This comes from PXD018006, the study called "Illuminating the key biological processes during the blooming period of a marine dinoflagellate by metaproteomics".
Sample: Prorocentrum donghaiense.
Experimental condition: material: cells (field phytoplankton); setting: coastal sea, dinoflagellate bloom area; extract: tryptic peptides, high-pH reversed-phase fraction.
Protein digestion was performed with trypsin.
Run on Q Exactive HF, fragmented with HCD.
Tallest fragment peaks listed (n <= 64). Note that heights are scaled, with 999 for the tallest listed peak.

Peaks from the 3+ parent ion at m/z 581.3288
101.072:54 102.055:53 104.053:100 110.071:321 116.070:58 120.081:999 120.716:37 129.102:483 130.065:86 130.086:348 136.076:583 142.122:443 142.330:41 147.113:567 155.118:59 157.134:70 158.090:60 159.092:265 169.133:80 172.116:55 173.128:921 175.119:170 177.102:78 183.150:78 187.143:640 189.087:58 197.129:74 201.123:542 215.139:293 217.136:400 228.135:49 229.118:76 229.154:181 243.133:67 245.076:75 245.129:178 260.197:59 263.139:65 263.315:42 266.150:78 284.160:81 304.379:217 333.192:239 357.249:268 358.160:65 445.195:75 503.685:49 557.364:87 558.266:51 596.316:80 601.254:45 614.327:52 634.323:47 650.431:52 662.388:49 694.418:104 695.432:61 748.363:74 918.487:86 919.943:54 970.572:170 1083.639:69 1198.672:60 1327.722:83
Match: ITSIEDIYLHSLPIK
ID confidence: almost certain
Alternative assignments: none in contention
Modifications: none
Elemental formula: C81H132N18O24
Calculated monoisotopic mass: 1740.9662 Da
Precursor error: -0.9 ppm
Share of listed intensity explained: 40%
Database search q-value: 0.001
Precursor neutral mass: 1740.965 Da
Order not fixed by the main ion series: I1-T2, S3-I4, Y8-L9, S11-L12
Fragment matches: imm. E 102.055, imm. H 110.071, y1-H2O 129.102, y1-NH3 130.086, imm. Y 136.076, y1 147.113, a2 187.143, b2-H2O 197.129, b2 215.139, y2 260.197, b3-H2O 284.160, y3 357.249, int(IED) 358.160, int(SIED) 445.195, y5 557.364, y6 694.418, y8 970.572, y9 1083.639, y10 1198.672, y11 1327.722